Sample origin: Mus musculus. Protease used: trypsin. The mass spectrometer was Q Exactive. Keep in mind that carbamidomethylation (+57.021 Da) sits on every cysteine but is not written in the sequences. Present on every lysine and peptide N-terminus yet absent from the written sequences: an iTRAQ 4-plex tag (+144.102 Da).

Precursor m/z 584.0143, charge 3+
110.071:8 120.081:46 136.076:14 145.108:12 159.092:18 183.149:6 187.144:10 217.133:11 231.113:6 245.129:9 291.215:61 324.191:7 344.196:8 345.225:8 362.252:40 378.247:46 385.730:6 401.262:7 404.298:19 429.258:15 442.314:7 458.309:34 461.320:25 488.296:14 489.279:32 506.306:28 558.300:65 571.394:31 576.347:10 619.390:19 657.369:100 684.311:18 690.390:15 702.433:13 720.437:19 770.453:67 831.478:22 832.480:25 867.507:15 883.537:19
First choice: GNLEVLLFTIQSK
Match confidence: 0.99
Modifications: only the fixed ones
Elemental formula: C75[13C]6H136N18[15N]2O22
Calculated monoisotopic mass: 1749.0280 Da
Intensity explained: 62%
Bonds covered: 10 of 12
What each peak is:
  120.081 imm. F
  145.108 tag ion
  291.215 y1
  378.247 y2
  401.262 a3
  429.258 b3
  488.296 y3-H2O
  489.279 y3-NH3
  506.306 y3
  558.300 b4
  619.390 y4
  657.369 b5
  702.433 y5-H2O
  720.437 y5
  770.453 b6
  867.507 y6
  883.537 b7